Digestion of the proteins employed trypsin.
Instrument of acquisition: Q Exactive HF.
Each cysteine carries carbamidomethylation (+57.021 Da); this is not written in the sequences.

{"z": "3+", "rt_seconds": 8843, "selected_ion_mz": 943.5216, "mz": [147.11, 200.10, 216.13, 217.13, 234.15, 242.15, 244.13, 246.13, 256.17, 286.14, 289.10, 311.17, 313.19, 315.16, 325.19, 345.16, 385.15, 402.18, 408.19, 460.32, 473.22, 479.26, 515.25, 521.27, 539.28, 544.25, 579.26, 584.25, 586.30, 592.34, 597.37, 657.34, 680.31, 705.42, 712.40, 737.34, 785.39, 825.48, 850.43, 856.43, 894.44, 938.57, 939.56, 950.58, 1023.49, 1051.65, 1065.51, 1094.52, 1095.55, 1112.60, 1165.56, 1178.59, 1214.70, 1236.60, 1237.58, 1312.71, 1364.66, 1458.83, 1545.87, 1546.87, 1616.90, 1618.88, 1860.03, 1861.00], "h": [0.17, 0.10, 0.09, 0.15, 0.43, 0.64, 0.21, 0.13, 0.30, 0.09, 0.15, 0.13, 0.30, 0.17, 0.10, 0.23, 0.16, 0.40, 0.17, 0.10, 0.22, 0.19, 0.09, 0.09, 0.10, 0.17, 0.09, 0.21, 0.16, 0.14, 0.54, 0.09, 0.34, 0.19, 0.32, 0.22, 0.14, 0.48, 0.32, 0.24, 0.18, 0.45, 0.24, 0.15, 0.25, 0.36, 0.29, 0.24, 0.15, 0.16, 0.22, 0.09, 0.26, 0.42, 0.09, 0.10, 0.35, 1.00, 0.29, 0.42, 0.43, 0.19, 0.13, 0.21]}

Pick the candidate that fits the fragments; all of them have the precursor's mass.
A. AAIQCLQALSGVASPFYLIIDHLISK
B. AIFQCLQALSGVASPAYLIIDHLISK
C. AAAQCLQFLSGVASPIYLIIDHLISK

A

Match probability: 0.99
Peak labels: y1 (147.11); y2 (234.15); y4 (460.32); y5 (597.37); y6 (712.40); y7 (825.48); y8 (938.57); y9 (1051.65); y10 (1214.70); y12 (1458.83); y13 (1545.87); y14 (1616.90); y17 (1860.03); b3 (256.17); b5 (544.25); b6 (657.34); b7 (785.39); b8 (856.43); y2-18 (216.13); b11-18 (1095.55); int QA (200.10); int IQ (242.15); int SGV (244.13); int QC (289.10); int AIQ (313.19); int SGVA (315.16); int IQC (402.18); int PFY (408.19); int AIQC (473.22); int IIDH (479.26); int PFYL (521.27); y13 isotope (1546.87)